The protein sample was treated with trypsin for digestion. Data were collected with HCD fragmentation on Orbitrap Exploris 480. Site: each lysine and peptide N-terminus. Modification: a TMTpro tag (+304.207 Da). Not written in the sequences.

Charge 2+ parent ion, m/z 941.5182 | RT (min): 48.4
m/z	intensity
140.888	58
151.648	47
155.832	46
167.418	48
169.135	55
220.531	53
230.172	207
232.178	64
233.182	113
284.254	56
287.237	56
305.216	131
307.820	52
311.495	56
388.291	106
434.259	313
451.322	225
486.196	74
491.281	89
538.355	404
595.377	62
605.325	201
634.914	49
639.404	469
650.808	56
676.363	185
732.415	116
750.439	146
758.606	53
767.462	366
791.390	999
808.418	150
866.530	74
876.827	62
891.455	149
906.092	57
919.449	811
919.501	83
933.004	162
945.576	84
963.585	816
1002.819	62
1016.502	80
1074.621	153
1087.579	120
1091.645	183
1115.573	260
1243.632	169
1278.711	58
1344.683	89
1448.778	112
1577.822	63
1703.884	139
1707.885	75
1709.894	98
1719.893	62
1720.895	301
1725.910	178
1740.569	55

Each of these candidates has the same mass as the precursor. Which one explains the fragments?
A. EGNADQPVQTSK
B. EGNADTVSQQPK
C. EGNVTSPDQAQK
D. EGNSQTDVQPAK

Chosen: A (EGNADQPVQTSK). Per candidate, the matched b and y ions number 18 for A, 8 for B, 5 for C and 5 for D.

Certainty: 0.99
Annotated peaks: {"791.39": "b5", "963.59": "y6", "919.45": "b6", "639.40": "y3", "538.36": "y2", "767.46": "y4", "434.26": "b1", "1115.57": "b8", "451.32": "y1", "605.33": "b3", "676.36": "b4", "1091.65": "y7", "1243.63": "b9", "933.00": "p-NH3²⁺", "1074.62": "y7-NH3", "891.46": "a6", "750.44": "y4-NH3", "305.22": "whole tag", "1087.58": "a8", "1448.78": "y11", "491.28": "b2", "1344.68": "b10", "945.58": "y6-H2O", "1016.50": "b7", "866.53": "y5"}